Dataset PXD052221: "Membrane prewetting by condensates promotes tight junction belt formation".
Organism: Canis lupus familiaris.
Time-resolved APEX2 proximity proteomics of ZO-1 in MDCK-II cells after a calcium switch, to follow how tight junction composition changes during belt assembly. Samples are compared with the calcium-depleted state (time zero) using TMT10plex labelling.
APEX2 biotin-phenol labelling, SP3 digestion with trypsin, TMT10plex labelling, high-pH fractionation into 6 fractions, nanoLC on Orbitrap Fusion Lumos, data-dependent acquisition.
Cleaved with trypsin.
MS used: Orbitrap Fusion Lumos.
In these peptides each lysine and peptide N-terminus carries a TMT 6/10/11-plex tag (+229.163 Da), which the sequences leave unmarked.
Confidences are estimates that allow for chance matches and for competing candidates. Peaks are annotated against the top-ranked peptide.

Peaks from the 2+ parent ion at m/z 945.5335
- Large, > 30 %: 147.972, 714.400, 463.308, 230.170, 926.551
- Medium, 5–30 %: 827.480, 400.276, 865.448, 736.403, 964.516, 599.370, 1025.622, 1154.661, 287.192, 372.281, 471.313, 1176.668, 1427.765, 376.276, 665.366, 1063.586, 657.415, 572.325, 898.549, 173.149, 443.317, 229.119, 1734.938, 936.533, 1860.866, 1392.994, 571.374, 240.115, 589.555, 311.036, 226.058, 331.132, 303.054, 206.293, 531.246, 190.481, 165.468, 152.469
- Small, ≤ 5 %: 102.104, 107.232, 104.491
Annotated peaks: 376.28 -> y1+, 463.31 -> y2+, 665.37 -> y4+, 736.40 -> y5+, 865.45 -> y6+, 964.52 -> y7+, 1063.59 -> y8+, 1176.67 -> y9+, 287.19 -> b1+, 400.28 -> b2+, 471.31 -> b3+, 599.37 -> b4+, 714.40 -> b5+, 827.48 -> b6+, 926.55 -> b7+, 1025.62 -> b8+, 1154.66 -> b9+, 1427.77 -> b12+, 372.28 -> a2+, 443.32 -> a3+, 571.37 -> a4+, 936.53 -> prec-H2O++, 229.12 -> int DL, 230.17 -> whole tag
Peptide: GLAQDLVVEASDSK [0.99]
Matched intensity: 70%; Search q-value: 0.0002; Protein: Dystonin (DST, A0A8C0N4J9); Protein positions: 5308-5321; Organism: Canis lupus; Observed mass: 1889.052 Da